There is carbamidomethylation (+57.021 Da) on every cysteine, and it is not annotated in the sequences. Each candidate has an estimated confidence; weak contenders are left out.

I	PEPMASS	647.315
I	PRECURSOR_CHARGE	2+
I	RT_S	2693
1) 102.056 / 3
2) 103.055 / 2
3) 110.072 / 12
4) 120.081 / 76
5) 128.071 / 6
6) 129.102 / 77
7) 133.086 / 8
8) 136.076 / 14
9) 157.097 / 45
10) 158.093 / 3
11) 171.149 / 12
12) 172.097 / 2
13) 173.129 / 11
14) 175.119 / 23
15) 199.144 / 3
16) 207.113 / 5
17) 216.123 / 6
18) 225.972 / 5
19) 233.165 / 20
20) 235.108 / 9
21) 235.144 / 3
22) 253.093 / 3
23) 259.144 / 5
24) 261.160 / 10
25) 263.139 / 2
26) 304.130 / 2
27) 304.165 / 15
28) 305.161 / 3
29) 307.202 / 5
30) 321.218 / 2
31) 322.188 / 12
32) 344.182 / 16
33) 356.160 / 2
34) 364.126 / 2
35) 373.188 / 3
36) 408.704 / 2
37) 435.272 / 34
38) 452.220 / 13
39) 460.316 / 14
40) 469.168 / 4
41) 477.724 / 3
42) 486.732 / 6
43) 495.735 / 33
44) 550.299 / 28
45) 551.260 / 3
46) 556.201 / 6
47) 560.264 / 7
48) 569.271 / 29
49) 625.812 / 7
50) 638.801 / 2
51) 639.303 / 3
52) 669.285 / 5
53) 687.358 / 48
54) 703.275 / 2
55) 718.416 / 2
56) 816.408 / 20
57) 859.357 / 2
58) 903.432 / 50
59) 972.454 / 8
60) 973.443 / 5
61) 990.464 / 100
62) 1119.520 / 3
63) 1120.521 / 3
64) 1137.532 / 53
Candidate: [Carbamyl]-IFSSEHDIFR
How sure: good, 85%
Lower-ranked matches: none in contention
Precursor neutral mass: 1292.615 Da
Ions assigned: 175.119 y_1+, 322.188 y_2+, 435.272 y_3+, 550.299 y_4+, 687.358 y_5+, 344.182 y_5++, 816.408 y_6+, 408.704 y_6++, 903.432 y_7+, 452.220 y_7++, 990.464 y_8+, 495.735 y_8++, 1137.532 y_9+, 569.271 y_9++, 157.097 b_1+, 304.165 b_2+, 859.357 b_7+, 1119.520 b_9+, 560.264 b_9++, 158.093 y_1-NH3+, 305.161 y_2-NH3+, 973.443 y_8-NH3+, 373.188 b_3-H2O+, 477.724 b_8-H2O++, 129.102 a_1+, 638.801 prec-NH3++, 207.113 int FS-CO, 233.165 int IF-CO, 235.108 int FS, 253.093 int HD, 261.160 int IF, 469.168 int SEHD, 102.056 imm(E), 110.072 imm(H), 120.081 imm(F), 639.303 prec-NH3++ 13C, 1120.521 b_9+ 13C

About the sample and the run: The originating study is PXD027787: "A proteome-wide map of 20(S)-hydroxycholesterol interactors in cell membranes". Derived from Mus musculus. Experimental condition: strain: NIH3T3; material: cell lysate; extract: biotinylated 20(S)-hydroxycholesterol probe pulldown. Proteolytic enzyme: trypsin. The technique used to fragment the peptides was HCD.